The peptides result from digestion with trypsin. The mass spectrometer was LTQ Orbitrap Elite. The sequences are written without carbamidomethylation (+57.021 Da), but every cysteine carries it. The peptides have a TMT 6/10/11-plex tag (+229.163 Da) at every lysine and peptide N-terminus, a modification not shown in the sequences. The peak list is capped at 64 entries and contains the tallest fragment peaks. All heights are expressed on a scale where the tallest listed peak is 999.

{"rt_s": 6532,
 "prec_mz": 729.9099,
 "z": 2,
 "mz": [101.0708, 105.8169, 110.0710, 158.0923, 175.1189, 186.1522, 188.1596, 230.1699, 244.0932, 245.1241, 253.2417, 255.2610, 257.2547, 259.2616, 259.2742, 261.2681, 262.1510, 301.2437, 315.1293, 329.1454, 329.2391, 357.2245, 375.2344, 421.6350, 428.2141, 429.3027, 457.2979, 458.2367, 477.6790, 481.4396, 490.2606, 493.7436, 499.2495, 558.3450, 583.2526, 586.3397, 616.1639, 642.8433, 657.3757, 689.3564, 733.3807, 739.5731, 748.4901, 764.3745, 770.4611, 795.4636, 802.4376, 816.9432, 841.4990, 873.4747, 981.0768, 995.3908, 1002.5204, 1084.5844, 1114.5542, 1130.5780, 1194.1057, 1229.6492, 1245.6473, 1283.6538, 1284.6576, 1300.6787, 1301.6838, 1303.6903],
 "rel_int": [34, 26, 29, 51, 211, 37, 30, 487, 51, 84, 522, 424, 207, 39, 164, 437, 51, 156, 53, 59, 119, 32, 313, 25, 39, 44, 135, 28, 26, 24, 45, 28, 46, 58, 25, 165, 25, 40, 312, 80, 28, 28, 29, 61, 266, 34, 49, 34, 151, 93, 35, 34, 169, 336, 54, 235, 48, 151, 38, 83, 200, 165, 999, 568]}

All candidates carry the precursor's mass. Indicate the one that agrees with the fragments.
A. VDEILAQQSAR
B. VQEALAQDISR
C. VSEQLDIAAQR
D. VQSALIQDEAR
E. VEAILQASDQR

Answer: B

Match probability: 0.99
Interpreted peaks: 175.12 (y1) | 262.15 (y2) | 375.23 (y3) | 490.26 (y4) | 689.36 (y6) | 802.44 (y7) | 873.47 (y8) | 1002.52 (y9) | 1130.58 (y10) | 329.24 (b1) | 457.30 (b2) | 586.34 (b3) | 657.38 (b4) | 770.46 (b5) | 841.50 (b6) | 1084.58 (b8) | 158.09 (y1-NH3) | 245.12 (y2-NH3) | 357.22 (y3-H2O) | 301.24 (a1) | 429.30 (a2) | 558.35 (a3) | 315.13 (int AQD) | 329.15 (int QEA) | 428.21 (int LAQD) | 101.07 (Imm-Q) | 230.17 (cleaved tag)